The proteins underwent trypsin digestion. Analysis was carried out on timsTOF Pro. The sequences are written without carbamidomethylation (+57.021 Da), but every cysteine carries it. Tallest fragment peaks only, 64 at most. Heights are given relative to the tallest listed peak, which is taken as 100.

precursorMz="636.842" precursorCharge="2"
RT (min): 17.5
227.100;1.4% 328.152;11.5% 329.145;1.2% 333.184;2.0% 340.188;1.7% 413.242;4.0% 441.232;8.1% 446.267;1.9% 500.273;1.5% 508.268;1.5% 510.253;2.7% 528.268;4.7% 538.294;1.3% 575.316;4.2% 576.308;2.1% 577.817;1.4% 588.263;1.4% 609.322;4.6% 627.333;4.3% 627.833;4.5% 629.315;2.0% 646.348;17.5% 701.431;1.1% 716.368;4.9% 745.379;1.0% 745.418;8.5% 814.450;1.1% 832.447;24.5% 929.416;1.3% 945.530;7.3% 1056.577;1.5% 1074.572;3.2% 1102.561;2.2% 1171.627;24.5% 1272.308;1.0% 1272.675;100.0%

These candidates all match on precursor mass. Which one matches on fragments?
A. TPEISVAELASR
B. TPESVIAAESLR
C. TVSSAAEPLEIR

Option A. Count the b and y ions that match: 13 for A, 7 for B and 1 for C.

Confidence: high
Annotated peaks: 333.184 -> y3 +ASR, 446.267 -> y4 +L, 575.316 -> y5 +E, 646.348 -> y6 +A, 745.418 -> y7 +V, 832.447 -> y8 +S, 945.530 -> y9 +I, 1074.572 -> y10 +E, 1171.627 -> y11 +P, 328.152 -> b3 +TPE, 441.232 -> b4 +I, 528.268 -> b5 +S, 627.333 -> b6 +V, 629.315 -> y6-NH3, 510.253 -> b5-H2O, 609.322 -> b6-H2O, 627.833 -> p-H2O++, 1272.675 -> p, 227.100 -> internal PE